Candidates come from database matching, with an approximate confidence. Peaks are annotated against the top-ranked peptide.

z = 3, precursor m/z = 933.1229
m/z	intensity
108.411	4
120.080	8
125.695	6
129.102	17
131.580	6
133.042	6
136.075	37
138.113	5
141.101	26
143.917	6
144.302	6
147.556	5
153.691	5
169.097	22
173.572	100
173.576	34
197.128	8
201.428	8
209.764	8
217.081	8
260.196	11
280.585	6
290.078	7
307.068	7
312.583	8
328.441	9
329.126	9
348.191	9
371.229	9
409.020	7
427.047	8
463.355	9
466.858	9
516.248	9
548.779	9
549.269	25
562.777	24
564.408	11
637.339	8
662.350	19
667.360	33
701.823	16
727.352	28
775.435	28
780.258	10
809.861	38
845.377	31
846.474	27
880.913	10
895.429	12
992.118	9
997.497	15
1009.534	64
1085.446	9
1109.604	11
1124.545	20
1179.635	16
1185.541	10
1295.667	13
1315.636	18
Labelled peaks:
y2 +LK 260.196
y4 +C(+57.02)E 549.269
y5 +I 662.350
y6 +L 775.435
y7 +A 846.474
y8 +Y 1009.534
y10 +AV 1179.635
b2 +PA 169.097
b3 +C(+57.02) 329.126
b6 +ELR 727.352
b10 1124.545
b10²⁺ 562.777
b12²⁺ +YD 701.823
b14²⁺ +TD 809.861
b15²⁺ +A 845.377
y1-H2O 129.102
y3-H2O 371.229
a2 141.101
int(DT) 217.081
int(C(+57.02)E) 290.078
int(YAL) 348.191
int(LIC(+57.02)E) 516.248
imm. C(cam) 133.042
imm. Y 136.075
Interpretation: PAC(+57.02)ELRPATQYDTDAVYALIC(+57.02)ELK
Confidence in the match: 0.99
Calculated monoisotopic mass: 2796.3463 Da
Error: +0.2 ppm
Cleavages seen: 13 of 23
Order taken from the database: P1-A2, E4-R6, P7-Q10, Y11-D12, T13-D14, C21-E22, L23-K24

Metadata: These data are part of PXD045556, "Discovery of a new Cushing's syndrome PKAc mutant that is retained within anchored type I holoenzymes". Species listed for the study: Escherichia coli and Homo sapiens.